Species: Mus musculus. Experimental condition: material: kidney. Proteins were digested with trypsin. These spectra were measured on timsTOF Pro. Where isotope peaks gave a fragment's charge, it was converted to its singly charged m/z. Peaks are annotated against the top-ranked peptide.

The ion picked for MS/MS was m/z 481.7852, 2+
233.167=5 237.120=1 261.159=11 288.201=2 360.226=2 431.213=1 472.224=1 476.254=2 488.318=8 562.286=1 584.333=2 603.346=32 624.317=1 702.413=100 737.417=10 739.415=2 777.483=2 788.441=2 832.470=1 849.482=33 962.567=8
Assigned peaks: {"y2 +IR": 288.20, "y3 +K(lac)": 488.32, "y4 +D": 603.35, "y5 +V": 702.41, "y6 +F": 849.48, "b2 +LF": 261.16, "b3 +V": 360.23, "b6 +DK(lac)I": 788.44, "a2": 233.17, "parent": 962.57, "FVDK(lac) internal": 562.29}
First choice: LFVDK(lac)IR (probable)
Mods: lactylation on K5
Chemical formula: C45H75N11O12
Calculated monoisotopic mass: 961.5597 Da
Cleavages seen: 6 of 6